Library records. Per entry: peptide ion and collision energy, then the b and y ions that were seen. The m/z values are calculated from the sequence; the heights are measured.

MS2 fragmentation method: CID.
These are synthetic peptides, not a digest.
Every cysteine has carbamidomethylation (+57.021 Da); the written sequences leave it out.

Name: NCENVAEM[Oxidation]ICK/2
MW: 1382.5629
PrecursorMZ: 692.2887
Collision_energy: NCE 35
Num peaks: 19
275.081 16 b(2)
307.143 15 y(2)
384.175 1 y(6)^2
404.123 12 b(3)
420.228 11 y(3)
518.166 11 b(4)
555.252 2 y(9)^2
567.263 25 y(4)
617.235 50 b(5)
635.267 14 y(10)^2
696.305 3 y(5)
767.343 100 y(6)
817.315 6 b(7)
866.411 22 y(7)
964.350 7 b(8)
980.454 34 y(8)
1077.434 13 b(9)
1109.497 41 y(9)
1237.465 15 b(10)

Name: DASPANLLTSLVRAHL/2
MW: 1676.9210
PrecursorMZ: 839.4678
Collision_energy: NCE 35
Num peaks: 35
269.161 5 y(2)
274.103 1 b(3)
340.198 4 y(3)
371.156 2 b(4)
442.193 6 b(5)
496.299 24 y(4)
505.311 2 y(9)^2
556.236 3 b(6)
595.367 28 y(5)
618.875 6 y(11)^2
654.393 6 y(12)^2
669.320 12 b(7)
702.920 67 y(13)^2
705.391 21 b(14)^2
708.452 57 y(6)
746.436 24 y(14)^2
773.920 100 b(15)^2
781.954 64 y(15)^2
782.404 64 b(8)
795.484 44 y(7)
883.452 4 b(9)
896.531 49 y(8)
970.484 5 b(10)
1009.615 41 y(9)
1083.568 5 b(11)
1122.699 13 y(10)
1182.636 5 b(12)
1236.742 9 y(11)
1307.779 3 y(12)
1338.738 9 b(13)
1404.832 5 y(13)
1409.775 14 b(14)
1491.864 1 y(14)
1546.834 1 b(15)
1562.901 1 y(15)

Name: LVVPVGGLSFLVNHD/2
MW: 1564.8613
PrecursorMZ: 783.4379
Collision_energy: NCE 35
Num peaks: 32
271.104 1 y(2)
312.228 4 b(3)
385.147 2 y(3)
409.281 1 b(4)
416.203 1 y(7)^2
484.215 2 y(4)
501.256 1 y(9)^2
508.349 1 b(5)
565.371 2 b(6)
579.301 1 y(11)^2
597.299 2 y(5)
622.392 1 b(7)
627.828 100 y(12)^2
677.362 37 y(13)^2
716.919 3 b(14)^2
726.896 1 y(14)^2
735.476 2 b(8)
744.367 3 y(6)
822.508 1 b(9)
831.400 6 y(7)
944.484 1 y(8)
969.577 1 b(10)
1001.505 4 y(9)
1058.526 10 y(10)
1082.661 2 b(11)
1157.595 2 y(11)
1181.729 1 b(12)
1254.648 36 y(12)
1295.772 1 b(13)
1353.716 3 y(13)
1432.831 1 b(14)
1452.785 1 y(14)

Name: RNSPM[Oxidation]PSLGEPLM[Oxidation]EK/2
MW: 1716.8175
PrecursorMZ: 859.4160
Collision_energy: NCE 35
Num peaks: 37
271.151 1 b(2)
276.155 3 y(2)
358.183 6 b(3)
410.199 1 y(7)^2
423.191 7 y(3)
450.224 1 b(8)^2
455.236 1 b(4)
478.735 1 b(9)^2
510.258 4 y(9)^2
536.275 2 y(4)
543.256 2 b(10)^2
591.782 1 b(11)^2
602.271 23 b(5)
632.302 1 y(11)^2
633.328 70 y(5)
699.324 2 b(6)
721.842 9 b(13)^2
724.344 1 y(13)^2
762.370 5 y(6)
781.365 3 y(14)^2
786.356 30 b(7)
786.363 30 b(14)^2
819.392 39 y(7)
899.440 16 b(8)
932.476 4 y(8)
956.462 7 b(9)
1019.508 1 y(9)
1085.504 100 b(10)
1116.561 16 y(10)
1182.557 1 b(11)
1263.596 1 y(11)
1295.641 9 b(12)
1360.649 2 y(12)
1442.677 9 b(13)
1447.681 2 y(13)
1561.724 1 y(14)
1571.719 4 b(14)

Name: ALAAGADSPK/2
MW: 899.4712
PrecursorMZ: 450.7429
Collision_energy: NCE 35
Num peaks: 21
147.113 1 y(1)
185.128 34 b(2)
244.166 3 y(2)
256.166 24 b(3)
287.645 1 y(6)^2
323.164 1 y(7)^2
327.203 20 b(4)
331.198 5 y(3)
358.682 14 y(8)^2
384.224 4 b(5)
415.224 4 y(9)^2
446.225 1 y(4)
455.261 1 b(6)
517.262 7 y(5)
570.288 4 b(7)
574.283 52 y(6)
645.320 36 y(7)
657.320 2 b(8)
716.357 100 y(8)
754.373 1 b(9)
829.441 1 y(9)

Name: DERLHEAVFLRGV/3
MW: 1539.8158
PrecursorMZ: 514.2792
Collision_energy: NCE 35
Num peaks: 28
166.108 1 y(3)^2
175.108 1 y(2)
201.093 2 b(3)^2
296.184 5 y(5)^2
326.164 17 b(5)^2
331.209 5 y(3)
345.719 2 y(6)^2
390.685 49 b(6)^2
401.178 5 b(3)
426.204 88 b(7)^2
444.293 19 y(4)
475.738 100 b(8)^2
549.272 8 b(9)^2
591.361 61 y(5)
605.814 1 b(10)^2
651.321 18 b(5)
683.865 1 b(11)^2
690.430 33 y(6)
712.376 4 b(12)^2
713.402 1 y(12)^2
761.467 23 y(7)
780.363 2 b(6)
851.401 4 b(7)
890.509 7 y(8)
950.469 2 b(8)
1027.568 1 y(9)
1097.537 1 b(9)
1140.652 1 y(10)

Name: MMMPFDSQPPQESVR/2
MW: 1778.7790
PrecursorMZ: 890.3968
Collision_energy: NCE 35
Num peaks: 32
263.088 1 b(2)
274.187 1 y(2)
361.219 3 y(3)
394.129 1 b(3)
470.746 1 y(8)^2
490.262 1 y(4)
491.181 2 b(4)
514.262 1 y(9)^2
571.775 1 y(10)^2
618.321 1 y(5)
638.250 1 b(5)
645.310 1 y(11)^2
693.836 65 y(12)^2
715.373 4 y(6)
753.277 5 b(6)
759.356 27 y(13)^2
812.426 100 y(7)
824.877 1 y(14)^2
840.309 3 b(7)
940.485 5 y(8)
968.367 39 b(8)
1027.517 10 y(9)
1065.420 1 b(9)
1142.544 4 y(10)
1162.473 1 b(10)
1289.612 1 y(11)
1290.532 2 b(11)
1386.665 11 y(12)
1419.574 2 b(12)
1506.606 1 b(13)
1517.705 1 y(13)
1605.675 2 b(14)

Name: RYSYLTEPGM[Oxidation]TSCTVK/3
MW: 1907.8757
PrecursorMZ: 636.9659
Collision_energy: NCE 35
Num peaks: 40
204.106 1 b(3)^2
246.181 1 y(2)
254.133 1 y(4)^2
320.172 1 b(2)
342.179 1 b(5)^2
347.229 1 y(3)
348.173 1 y(6)^2
392.703 3 b(6)^2
407.204 1 b(3)
421.691 1 y(7)^2
450.202 1 y(8)^2
457.224 8 b(7)^2
498.728 100 y(9)^2
505.751 3 b(8)^2
507.260 3 y(4)
534.261 4 b(9)^2
563.249 10 y(10)^2
570.267 2 b(4)
594.292 4 y(5)
607.779 7 b(10)^2
613.773 6 y(11)^2
658.303 4 b(11)^2
670.315 2 y(12)^2
683.351 8 b(5)
695.339 4 y(6)
701.819 2 b(12)^2
751.847 1 y(13)^2
781.834 5 b(13)^2
784.399 7 b(6)
795.363 1 y(14)^2
842.375 3 y(7)
876.895 1 y(15)^2
881.892 11 b(15)^2
899.396 2 y(8)
913.441 63 b(7)
996.449 26 y(9)
1010.494 1 b(8)
1067.516 1 b(9)
1125.491 1 y(10)
1226.539 1 y(11)

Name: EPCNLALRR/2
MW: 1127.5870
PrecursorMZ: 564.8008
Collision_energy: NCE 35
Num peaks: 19
175.119 3 y(1)
227.103 1 b(2)
258.174 1 y(4)^2
331.220 1 y(2)
371.738 1 y(6)^2
387.133 1 b(3)
444.304 1 y(3)
451.753 4 y(7)^2
477.745 2 b(8)^2
500.279 100 y(8)^2
501.176 52 b(4)
515.341 4 y(4)
628.425 2 y(5)
685.297 1 b(6)
742.468 1 y(6)
798.381 1 b(7)
902.499 1 y(7)
954.483 5 b(8)
999.552 4 y(8)